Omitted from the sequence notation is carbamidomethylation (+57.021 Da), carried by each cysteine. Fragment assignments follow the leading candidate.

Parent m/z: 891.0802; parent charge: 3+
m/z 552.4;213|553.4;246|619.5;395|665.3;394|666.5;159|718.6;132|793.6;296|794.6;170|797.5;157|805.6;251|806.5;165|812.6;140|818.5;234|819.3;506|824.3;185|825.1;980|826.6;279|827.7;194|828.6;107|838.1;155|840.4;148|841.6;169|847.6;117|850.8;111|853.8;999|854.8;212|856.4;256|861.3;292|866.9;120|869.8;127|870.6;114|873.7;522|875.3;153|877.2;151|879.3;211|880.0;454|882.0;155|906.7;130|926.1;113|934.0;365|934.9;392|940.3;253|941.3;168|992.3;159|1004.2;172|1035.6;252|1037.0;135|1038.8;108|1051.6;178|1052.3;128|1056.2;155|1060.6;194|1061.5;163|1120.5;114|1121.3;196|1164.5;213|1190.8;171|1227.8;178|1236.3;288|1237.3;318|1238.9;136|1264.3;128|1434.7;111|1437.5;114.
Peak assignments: [(552.4, "y5"), (665.3, "y6"), (793.6, "y7"), (906.7, "y8"), (1035.6, "y9"), (619.5, "y11^2"), (934.0, "y16^2"), (1056.2, "y18^2"), (1164.5, "y20^2"), (1236.3, "y22^2"), (853.8, "y23^3"), (1190.8, "b11"), (1434.7, "b13"), (819.3, "b15^2"), (940.3, "b17^2"), (1004.2, "b18^2"), (1060.6, "b19^2"), (794.6, "y7 M+1")]
Assignment: LSSGSEEDKKEEDSDEIKIGTSCK [0.99]
PTMs: only the fixed ones
Chemical formula: C107H179N29O48S
Monoisotopic mass: 2670.2178 Da
Mass error: +0.4 ppm
Share of listed intensity explained: 36%
Cleavages seen: 12 of 23
Protein: Cysteine and histidine-rich domain-containing protein 1 (Chordc1, Q9D1P4)
Residues: 135-158
Precursor neutral mass: 2670.219 Da
Order not fixed by the main ion series: S3-G4, S5-E6, E7-D8, K9-E11, E12-D13, S14-D15, G20-K24

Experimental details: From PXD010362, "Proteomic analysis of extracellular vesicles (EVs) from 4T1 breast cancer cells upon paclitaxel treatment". The specimen is from Mus musculus. Sample details: strain: 4T1; material: extracellular vesicles; treatment: vehicle (cremophor); time: 72 h; medium: EV-depleted medium with 5% FBS. MS instrument: LTQ Orbitrap Elite. MS2 resolution: low (0.5 m/z tolerance).